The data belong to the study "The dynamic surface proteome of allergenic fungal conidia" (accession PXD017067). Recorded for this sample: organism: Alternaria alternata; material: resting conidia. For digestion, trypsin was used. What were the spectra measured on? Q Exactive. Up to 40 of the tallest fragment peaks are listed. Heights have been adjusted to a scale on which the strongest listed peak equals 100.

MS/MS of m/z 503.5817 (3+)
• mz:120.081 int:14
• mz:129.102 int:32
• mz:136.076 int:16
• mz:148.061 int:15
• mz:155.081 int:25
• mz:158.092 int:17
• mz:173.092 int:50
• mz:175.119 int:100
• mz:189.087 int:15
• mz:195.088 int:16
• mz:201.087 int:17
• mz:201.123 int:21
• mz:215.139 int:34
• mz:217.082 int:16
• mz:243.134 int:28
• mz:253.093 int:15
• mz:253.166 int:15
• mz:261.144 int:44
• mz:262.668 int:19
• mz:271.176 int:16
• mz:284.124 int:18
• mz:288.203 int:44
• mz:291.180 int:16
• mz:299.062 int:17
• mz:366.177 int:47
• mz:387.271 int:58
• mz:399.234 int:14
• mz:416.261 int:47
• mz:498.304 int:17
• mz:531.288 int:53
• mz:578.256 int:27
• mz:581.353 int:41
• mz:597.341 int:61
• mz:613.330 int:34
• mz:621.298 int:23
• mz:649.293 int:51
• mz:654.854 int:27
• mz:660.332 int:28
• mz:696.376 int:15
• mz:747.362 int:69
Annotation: 175.119 = y1; 288.203 = y2; 416.261 = y3; 531.288 = y4; 660.332 = y5; 747.362 = y6; 366.177 = b3; 578.256 = b5; 649.293 = b6; 158.092 = y1-NH3; 271.176 = y2-NH3; 399.234 = y3-NH3; 201.123 = a2; 621.298 = a6; 189.087 = int. SE-CO; 217.082 = int. SE; 253.093 = int. DH; 284.124 = int. PDA
Peptide: IDHPDAISEDQLR
Conf.: high
Formula: C63H101N19O24
Calculated monoisotopic mass: 1507.7267 Da
Intensity explained: 50%
Bond coverage: 9 of 12
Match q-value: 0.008
Neutral mass: 1507.723 Da